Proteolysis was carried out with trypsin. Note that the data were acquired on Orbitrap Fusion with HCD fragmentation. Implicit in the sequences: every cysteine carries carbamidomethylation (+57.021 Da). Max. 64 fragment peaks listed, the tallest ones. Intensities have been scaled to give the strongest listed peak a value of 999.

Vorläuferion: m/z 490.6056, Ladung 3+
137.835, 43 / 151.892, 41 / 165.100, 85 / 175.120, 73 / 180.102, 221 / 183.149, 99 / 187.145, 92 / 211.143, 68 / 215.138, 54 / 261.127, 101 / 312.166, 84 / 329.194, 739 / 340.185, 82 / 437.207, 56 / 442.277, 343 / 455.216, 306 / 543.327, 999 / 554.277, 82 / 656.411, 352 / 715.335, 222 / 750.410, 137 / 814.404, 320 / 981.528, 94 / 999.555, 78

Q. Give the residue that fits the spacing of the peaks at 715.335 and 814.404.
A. The step is 99.069; valine (V) has residue mass 99.068 and matches it.

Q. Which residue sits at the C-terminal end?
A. Arginine, symbol R.

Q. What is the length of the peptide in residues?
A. Residue count: 13.

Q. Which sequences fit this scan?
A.
- LM[Oxidation]PIEDVLTIPGR (confident)

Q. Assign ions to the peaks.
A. [(175.120, "y1"), (329.194, "y3"), (165.100, "y3^2+"), (442.277, "y4"), (543.327, "y5"), (656.411, "y6"), (999.555, "y9"), (261.127, "b2"), (715.335, "b6"), (814.404, "b7"), (312.166, "y3-NH3"), (750.410, "b7-CH4SO"), (183.149, "int PI-CO"), (187.145, "int LT-CO"), (211.143, "int PI"), (215.138, "int LT"), (340.185, "int PIE"), (455.216, "int PIED")]

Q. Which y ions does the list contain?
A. y1, y3, y4, y5, y6 and y9.

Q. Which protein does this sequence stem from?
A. Elongation factor Tu (tuf, A0A0D8FWX0), residues 213 to 225.

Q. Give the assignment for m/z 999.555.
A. The identity of the m/z 999.555 peak is y9: the last 9 residues (EDVLTIPGR), charge 1+.

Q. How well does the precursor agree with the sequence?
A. The calculated m/z comes out at 490.6059, for an error of -0.7 ppm.